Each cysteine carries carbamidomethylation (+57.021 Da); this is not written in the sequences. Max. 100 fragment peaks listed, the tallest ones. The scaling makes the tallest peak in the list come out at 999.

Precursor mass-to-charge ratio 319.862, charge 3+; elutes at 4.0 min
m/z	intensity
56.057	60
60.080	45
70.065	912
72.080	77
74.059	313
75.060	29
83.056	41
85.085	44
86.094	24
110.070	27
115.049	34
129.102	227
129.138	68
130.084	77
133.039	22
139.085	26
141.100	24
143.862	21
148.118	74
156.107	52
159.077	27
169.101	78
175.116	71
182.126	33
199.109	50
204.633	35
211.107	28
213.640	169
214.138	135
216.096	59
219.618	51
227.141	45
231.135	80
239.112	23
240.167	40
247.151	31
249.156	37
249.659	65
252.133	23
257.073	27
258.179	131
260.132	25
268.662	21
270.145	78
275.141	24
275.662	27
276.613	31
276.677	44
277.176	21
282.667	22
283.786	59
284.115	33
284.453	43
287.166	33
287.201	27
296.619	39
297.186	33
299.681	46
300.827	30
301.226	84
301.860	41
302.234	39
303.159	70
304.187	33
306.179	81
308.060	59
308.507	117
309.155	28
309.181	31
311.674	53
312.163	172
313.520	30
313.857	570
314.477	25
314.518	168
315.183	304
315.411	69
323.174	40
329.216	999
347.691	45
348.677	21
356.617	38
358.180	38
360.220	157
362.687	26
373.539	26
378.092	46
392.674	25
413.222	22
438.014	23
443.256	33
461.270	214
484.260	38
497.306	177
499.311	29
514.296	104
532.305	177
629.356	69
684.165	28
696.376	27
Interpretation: no reliable match

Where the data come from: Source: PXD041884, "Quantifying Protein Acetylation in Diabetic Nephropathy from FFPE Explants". Sampled organism(s): Homo sapiens. Conditions of this sample: material: kidney explant tissue (formalin-fixed paraffin-embedded); clinical group: diabetic kidney disease. Digestion was done with trypsin. Instrument: 6550 iFunnel Q-TOF LC/MS, CID.